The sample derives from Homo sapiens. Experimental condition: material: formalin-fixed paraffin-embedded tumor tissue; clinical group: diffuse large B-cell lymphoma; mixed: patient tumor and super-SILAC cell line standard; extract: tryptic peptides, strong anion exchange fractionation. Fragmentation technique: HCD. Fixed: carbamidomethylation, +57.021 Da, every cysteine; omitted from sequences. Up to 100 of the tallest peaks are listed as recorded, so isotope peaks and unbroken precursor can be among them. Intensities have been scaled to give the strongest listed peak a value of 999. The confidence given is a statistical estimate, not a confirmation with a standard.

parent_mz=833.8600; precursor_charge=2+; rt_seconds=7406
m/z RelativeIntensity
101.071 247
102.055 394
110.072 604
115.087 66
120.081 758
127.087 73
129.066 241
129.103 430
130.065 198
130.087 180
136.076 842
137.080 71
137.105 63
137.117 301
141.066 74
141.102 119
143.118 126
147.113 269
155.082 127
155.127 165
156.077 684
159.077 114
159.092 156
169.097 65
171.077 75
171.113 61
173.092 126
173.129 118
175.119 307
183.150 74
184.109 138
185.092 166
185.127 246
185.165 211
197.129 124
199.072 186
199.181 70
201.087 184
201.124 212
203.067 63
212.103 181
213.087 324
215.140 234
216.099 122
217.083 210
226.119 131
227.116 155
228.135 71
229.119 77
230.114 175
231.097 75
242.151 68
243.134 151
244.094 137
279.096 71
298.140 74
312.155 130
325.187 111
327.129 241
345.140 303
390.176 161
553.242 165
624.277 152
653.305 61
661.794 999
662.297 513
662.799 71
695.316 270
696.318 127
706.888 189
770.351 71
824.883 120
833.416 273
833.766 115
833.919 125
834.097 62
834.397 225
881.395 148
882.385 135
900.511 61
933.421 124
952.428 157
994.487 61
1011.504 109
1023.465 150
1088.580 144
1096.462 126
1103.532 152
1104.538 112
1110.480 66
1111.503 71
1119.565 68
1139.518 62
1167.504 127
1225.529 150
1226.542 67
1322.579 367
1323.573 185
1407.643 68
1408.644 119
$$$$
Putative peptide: AGTDPN(deam)SAAWAAYYAH
Certainty: 0.99
Formula: C75H99N19O25
Calculated monoisotopic mass: 1665.7060 Da
Mass error: -0.3 ppm
Explained intensity: 42%
From protein: Far upstream element-binding protein 1 (FUBP1, Q96AE4)
Location: 528-543
Protein's organism: Homo sapiens
Order not fixed by the main ion series: A1-G2, N6-S7
Matched peaks:
- 661.794: y12++
- 136.076: immonium Y
- 156.077: y1
- 110.072: immonium H
- 662.297: y12++ M+1
- 1322.579: y12
- 345.140: b4
- 695.316: y6
- 101.071: a2
- 327.129: b4-H2O
- 129.066: b2
- 1323.573: y12 M+1
- 212.103: b3-H2O
- 230.114: b3
- 553.242: y4
- 390.176: y3
- 952.428: y8
- 159.092: immonium W
- 227.116: y2
- 624.277: y5
- 1023.465: y9
- 1225.529: y11
- 881.395: y7
- 696.318: y6 M+1
- 1096.462: b12-H2O
- 137.080: immonium Y M+1
- 662.799: y12++ M+2
- 1226.542: y11 M+1